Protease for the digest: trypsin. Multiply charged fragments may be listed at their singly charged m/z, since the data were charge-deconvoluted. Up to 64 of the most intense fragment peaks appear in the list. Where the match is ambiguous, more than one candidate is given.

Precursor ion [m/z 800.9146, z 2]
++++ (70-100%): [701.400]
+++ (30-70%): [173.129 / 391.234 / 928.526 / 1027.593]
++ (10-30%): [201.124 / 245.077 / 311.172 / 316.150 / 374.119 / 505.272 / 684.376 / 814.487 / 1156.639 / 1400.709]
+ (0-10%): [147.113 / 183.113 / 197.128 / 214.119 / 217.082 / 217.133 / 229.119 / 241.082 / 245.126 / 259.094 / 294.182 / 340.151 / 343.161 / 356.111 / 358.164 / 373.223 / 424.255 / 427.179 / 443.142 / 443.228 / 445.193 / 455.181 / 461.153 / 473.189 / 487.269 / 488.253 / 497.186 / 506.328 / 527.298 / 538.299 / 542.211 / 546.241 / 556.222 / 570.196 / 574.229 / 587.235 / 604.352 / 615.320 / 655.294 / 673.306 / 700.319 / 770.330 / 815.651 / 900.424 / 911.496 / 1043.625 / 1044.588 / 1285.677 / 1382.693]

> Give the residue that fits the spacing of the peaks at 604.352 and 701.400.
Taking the difference yields 97.048, in agreement with proline (P), residue mass 97.053.

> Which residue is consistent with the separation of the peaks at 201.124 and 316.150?
With a residue mass of 115.027, aspartate (D) matches the gap of 115.026.

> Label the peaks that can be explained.
147.113 → y1
294.182 → y2
391.234 → y3
505.272 → y4
604.352 → y5
701.400 → y6
814.487 → y7
928.526 → y8
1027.593 → y9
1156.639 → y10
1285.677 → y11
1400.709 → y12
201.124 → b2
316.150 → b3
445.193 → b4
673.306 → b6
900.424 → b8
373.223 → y3-H2O
487.269 → y4-H2O
488.253 → y4-NH3
684.376 → y6-NH3
911.496 → y8-NH3
1382.693 → y12-H2O
183.113 → b2-H2O
427.179 → b4-H2O
556.222 → b5-H2O
655.294 → b6-H2O
173.129 → a2
197.128 → internal PV
214.119 → internal VN
217.082 → internal DE-CO
229.119 → internal ID
241.082 → internal EE-H2O
245.077 → internal DE
259.094 → internal EE
311.172 → internal PVN
340.151 → internal IDE-H2O
343.161 → internal EVN
356.111 → internal DEE-H2O
358.164 → internal IDE
374.119 → internal DEE
424.255 → internal VNLP
473.189 → internal DEEV

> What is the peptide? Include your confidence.
#1 SIDEEVNLPVNPFK - very strong

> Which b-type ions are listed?
b2, b3, b4, b6 and b8.